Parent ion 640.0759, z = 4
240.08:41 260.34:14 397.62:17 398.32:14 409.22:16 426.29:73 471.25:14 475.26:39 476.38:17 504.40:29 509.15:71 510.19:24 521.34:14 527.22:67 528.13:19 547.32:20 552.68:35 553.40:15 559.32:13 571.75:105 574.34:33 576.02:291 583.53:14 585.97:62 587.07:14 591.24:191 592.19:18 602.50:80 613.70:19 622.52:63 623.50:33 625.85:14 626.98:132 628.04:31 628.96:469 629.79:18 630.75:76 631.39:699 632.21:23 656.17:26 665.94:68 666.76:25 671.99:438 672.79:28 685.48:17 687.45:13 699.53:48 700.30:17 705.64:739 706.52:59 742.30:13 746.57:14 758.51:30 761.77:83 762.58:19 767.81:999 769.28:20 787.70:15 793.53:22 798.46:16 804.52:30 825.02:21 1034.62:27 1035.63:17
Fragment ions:
mz,ion
240.08,b2-H2O+
426.29,b3-H2O+
527.22,b4-H2O+
528.13,b4-H2O+ M+1
585.97,y10++
591.24,y15+++
628.96,y16+++ or b10-H2O++
656.17,b5-H2O+
671.99,y17+++
705.64,y18+++
761.77,y19-H2O+++ or y19-NH3+++
767.81,y19+++
769.28,b6-H2O+
793.53,y7+
Assignment: EQWTELDEDKLYLTPHVEAIK (high, 99%)
Modified residues: none | Monoisotopic mass: 2556.2748 Da | Error: -0.1 ppm | Explained intensity: 57% | Bonds covered: 6 of 20 | Observed mass: 2556.274 Da | Order taken from the database: E1-Q2, E5-L6, D7-L11, Y12-T14, P15-K21

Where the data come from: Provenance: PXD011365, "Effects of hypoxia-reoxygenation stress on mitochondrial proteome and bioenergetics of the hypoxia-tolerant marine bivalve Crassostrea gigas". Sample: Magallana gigas. Sample details: material: gill mitochondria; extract: phosphoprotein-enriched mitochondrial proteins. For digestion, trypsin was used. MS2 resolution: low (0.5 m/z tolerance).